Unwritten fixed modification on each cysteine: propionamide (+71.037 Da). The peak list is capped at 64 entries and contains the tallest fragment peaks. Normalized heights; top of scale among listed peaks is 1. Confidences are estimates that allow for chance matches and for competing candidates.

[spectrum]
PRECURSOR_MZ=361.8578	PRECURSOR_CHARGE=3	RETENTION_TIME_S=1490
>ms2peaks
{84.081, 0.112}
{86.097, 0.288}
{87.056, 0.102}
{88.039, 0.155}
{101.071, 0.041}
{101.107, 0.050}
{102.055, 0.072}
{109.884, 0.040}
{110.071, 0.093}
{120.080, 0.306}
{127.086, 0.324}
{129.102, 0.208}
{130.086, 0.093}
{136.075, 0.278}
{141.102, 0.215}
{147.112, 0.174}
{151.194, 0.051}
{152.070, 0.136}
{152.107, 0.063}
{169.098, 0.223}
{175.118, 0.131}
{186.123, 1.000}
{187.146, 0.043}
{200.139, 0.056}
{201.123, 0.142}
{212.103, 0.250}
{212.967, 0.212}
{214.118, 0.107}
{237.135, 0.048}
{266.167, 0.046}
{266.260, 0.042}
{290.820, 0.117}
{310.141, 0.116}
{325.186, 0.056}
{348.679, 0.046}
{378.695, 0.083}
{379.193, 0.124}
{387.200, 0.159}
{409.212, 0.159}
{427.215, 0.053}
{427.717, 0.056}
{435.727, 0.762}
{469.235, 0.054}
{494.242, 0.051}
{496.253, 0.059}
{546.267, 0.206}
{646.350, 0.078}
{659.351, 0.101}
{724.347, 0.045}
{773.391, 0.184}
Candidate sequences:
1) NVPNLHVM(diox)K: good, 90%
Modified residues: dioxidation on M8 | Chemical formula: C46H78N14O14S | Theoretical neutral mass: 1082.5543 Da | Mass error: -2.5 ppm | Matched intensity: 59% | Bonds covered: 7 of 8 | Species: Bos taurus | Precursor neutral mass: 1082.552 Da | Residues the ladder does not order: N1-V2
Peak labels:
* 147.112 = y1
* 310.141 = y2
* 409.212 = y3
* 546.267 = y4
* 659.351 = y5
* 773.391 = y6
* 387.200 = y6^2+
* 435.727 = y7^2+
* 290.820 = y7^3+
* 214.118 = b2
* 129.102 = y1-18
* 130.086 = y1-17
* 427.215 = y7-17^2+
* 87.056 = a1
* 186.123 = a2
* 212.103 = PN internal
* 237.135 = HV internal
* 325.186 = PNL internal
* 84.081 = immonium K-17
* 86.097 = immonium L/I
* 101.107 = immonium K
* 110.071 = immonium H
* 427.717 = y7-17^2+ 13C

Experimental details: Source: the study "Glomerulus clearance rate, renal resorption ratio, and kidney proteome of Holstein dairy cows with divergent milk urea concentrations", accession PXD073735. The sample under study is from Bos taurus. Conditions of this sample: strain: German Holstein; material: kidney cortex and medulla; medium: total mixed ration, 15% crude protein. The proteins had been digested by trypsin. The mass spectrometer used for acquisition was Q Exactive HF.